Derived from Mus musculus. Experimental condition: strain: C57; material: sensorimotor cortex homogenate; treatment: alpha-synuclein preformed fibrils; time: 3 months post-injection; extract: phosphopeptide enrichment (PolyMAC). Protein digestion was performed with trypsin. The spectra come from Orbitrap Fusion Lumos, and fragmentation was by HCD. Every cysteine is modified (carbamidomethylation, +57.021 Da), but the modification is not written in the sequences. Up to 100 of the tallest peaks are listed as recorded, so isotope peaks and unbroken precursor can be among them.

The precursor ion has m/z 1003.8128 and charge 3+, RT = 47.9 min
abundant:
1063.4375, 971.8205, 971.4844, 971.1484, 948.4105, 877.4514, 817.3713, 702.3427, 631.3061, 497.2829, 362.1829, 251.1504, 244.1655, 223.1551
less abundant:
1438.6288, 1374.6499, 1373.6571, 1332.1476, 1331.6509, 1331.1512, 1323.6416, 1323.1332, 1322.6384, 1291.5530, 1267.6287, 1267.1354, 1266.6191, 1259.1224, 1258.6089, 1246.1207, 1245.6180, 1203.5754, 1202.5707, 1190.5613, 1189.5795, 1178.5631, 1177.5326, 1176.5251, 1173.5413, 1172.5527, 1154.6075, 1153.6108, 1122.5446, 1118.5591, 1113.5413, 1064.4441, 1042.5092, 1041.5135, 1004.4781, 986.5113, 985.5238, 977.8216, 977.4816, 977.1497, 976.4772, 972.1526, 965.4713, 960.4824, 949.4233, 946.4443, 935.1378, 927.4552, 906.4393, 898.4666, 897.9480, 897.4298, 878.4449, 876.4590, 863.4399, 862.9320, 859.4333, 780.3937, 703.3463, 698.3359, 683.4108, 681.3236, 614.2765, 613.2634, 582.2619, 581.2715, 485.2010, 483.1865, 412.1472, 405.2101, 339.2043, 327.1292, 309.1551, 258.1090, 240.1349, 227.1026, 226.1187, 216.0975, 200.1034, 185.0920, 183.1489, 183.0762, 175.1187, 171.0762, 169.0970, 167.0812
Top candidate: HIEPELAGRDS[Phospho]PVRAEMPGNLQHYGR
Estimated probability: 90%
Next best: n/a
Modifications: phosphorylation on S11; Elemental formula: C125H198N41O42PS; Monoisotopic mass: 3008.4076 Da; Precursor error: +3.0 ppm; Intensity explained: 30%; Bond coverage: 7 of 25; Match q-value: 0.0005; Organism: Mus musculus; Neutral mass: 3008.417 Da; Residues whose order the peaks leave open: H1-I2, E3-E5, L6-D10, P12-E16, P18-G25
Fragment assignments:
m/z 175.1187: y1
m/z 1041.5135: y9
m/z 1172.5527: y10
m/z 862.9320: y15++
m/z 946.4443: y16++
m/z 1202.5707: y21++
m/z 251.1504: b2
m/z 1118.5591: b10
m/z 927.4552: y8-NH3
m/z 897.4298: y16-H3PO4++
m/z 1266.6191: y23-H3PO4++
m/z 1331.1512: y24-H3PO4++
m/z 362.1829: b3-H2O
m/z 985.5238: b9-H2O
m/z 986.5113: b9-NH3
m/z 223.1551: a2
m/z 971.1484: prec-H3PO4+++
m/z 863.4399: y15++ 13C
m/z 971.4844: prec-H3PO4+++ 13C
m/z 971.8205: prec-H3PO4+++ 13C2
m/z 972.1526: prec-H3PO4+++ 13C3
m/z 1042.5092: y9 13C
m/z 1331.6509: y24-H3PO4++ 13C
m/z 1332.1476: y24-H3PO4++ 13C2